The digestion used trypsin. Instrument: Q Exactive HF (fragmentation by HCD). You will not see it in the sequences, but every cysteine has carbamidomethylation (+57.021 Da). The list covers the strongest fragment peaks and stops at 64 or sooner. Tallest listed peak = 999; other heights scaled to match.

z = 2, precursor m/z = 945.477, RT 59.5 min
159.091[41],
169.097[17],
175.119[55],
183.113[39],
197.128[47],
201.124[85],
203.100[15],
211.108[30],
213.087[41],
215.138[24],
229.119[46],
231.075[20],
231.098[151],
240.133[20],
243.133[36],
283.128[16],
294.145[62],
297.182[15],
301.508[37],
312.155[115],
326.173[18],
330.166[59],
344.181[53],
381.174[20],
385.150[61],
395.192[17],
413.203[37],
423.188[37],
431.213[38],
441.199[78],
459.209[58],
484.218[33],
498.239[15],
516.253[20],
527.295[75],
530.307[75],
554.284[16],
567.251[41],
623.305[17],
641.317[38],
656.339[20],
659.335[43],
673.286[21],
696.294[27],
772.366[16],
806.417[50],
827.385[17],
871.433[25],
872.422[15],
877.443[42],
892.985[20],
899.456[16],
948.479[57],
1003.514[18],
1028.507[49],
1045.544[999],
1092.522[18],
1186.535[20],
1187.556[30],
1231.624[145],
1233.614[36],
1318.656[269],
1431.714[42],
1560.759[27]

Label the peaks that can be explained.
175.119 [y1+ +R]; 530.307 [y4+ +QQV]; 806.417 [y6+ +FE]; 877.443 [y7+ +A]; 948.479 [y8+ +A]; 1045.544 [y9+ +P]; 1318.656 [y11+ +SW]; 1431.714 [y12+ +L]; 1560.759 [y13+ +E]; 229.119 [b2+ +EV]; 330.166 [b3+ +T]; 459.209 [b4+ +E]; 659.335 [b6+ +LS]; 1231.624 [b11+]; 1028.507 [y9-NH3+]; 772.366 [y13-NH3++]; 872.422 [y15-NH3++]; 211.108 [b2-H2O+]; 312.155 [b3-H2O+]; 441.199 [b4-H2O+]; 554.284 [b5-H2O+]; 641.317 [b6-H2O+]; 827.385 [b7-H2O+]; 201.124 [a2+]; 431.213 [a4+]; 169.097 [PA internal]; 213.087 [TE-H2O internal]; 215.138 [EL-CO internal]; 231.098 [TE internal]; 240.133 [PAA internal]; 243.133 [EL internal]; 326.173 [TEL-H2O internal]; 344.181 [TEL internal]; 159.091 [W immonium]

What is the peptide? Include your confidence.
EVTELSWPAAFEQQVR, probability 0.99

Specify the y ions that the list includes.
y1, y4, y6, y7, y8, y9, y11, y12 and y13.

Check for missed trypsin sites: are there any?
None were missed.

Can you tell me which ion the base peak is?
The ion at m/z 1045.544 is y9+, corresponding to the last 9 residues (PAAFEQQVR), charge 1+.